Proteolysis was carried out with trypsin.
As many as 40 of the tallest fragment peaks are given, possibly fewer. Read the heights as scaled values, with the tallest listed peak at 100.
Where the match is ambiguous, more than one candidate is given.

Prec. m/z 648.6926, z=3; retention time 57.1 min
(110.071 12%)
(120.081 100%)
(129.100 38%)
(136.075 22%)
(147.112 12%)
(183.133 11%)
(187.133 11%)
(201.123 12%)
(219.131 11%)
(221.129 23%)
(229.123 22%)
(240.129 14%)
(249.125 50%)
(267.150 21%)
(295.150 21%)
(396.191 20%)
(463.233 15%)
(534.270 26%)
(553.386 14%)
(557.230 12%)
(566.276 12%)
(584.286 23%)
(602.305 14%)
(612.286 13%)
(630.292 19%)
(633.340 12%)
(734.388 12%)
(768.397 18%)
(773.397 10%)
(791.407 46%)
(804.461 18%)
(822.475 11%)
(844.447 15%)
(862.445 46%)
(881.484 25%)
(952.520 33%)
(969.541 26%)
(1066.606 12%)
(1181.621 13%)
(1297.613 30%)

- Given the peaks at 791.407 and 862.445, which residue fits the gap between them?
  Subtraction gives 71.038, which matches the residue mass of alanine (A) (71.037).

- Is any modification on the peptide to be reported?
  Nope.

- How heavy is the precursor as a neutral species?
  The m/z less the proton mass (1.00728), all multiplied by 3, is 1943.056 Da.

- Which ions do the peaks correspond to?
  y1+: 147.112
y4+: 463.233
y5+: 534.270
y6+: 633.340
y7+: 734.388
y8+: 791.407
y9+: 862.445
b8+: 822.475
b9+: 969.541
y8-H2O+: 773.397
b8-H2O+: 804.461
b9-NH3+: 952.520
TV internal: 201.123
imm F: 120.081

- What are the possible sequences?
  EKPLPVASFIAGTVAGQMK
Confidence in the match: secure, 99%
Other candidates: nothing close

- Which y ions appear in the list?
  y1, y4, y5, y6, y7, y8 and y9.